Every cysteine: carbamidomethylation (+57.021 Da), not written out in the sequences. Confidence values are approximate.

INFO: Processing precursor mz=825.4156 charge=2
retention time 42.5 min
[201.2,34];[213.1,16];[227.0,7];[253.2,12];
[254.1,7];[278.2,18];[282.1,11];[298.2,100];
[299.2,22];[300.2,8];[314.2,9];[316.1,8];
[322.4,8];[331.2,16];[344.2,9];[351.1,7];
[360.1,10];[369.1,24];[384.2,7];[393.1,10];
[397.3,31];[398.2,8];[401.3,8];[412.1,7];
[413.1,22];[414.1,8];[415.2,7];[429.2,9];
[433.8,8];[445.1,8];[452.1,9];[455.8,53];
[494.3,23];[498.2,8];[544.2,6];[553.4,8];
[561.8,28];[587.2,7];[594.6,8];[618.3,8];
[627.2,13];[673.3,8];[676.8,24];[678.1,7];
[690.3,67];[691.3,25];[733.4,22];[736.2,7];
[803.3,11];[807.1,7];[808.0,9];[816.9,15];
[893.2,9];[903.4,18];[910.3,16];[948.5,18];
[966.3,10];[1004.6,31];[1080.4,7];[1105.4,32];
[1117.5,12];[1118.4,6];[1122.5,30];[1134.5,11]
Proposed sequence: AILVMPDTMSMERR, probability 90%
PTMs: none
Formula: C68H120N20O21S3
Calculated monoisotopic mass: 1648.8099 Da
Share of listed intensity explained: 38%
Backbone bonds with an ion: 6 of 13
Precursor neutral mass: 1648.817 Da
Order taken from the database: A1-I2, P6-D7, T8-E12
Interpreted peaks: 298.2 = b3 | 314.2 = y2-NH3 | 331.2 = y2 | 397.3 = b4 | 398.2 = b4 iso1 | 455.8 = y7^2+ | 561.8 = y9^2+ | 618.3 = y10-H2O^2+ | 627.2 = y10^2+ | 676.8 = y11^2+ | 733.4 = y12^2+ | 910.3 = y7 | 1105.4 = y9-NH3 | 1122.5 = y9

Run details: The sample under study is from Bacillus subtilis subsp. subtilis NCIB 3610 = ATCC 6051 = DSM 10. Recorded for this sample: strain: NCIB 3610; material: pellicle biofilm cells; time: 32 h. Cleaved with trypsin. Fragmentation = HCD. Expect fragment mass errors of up to 0.5 m/z.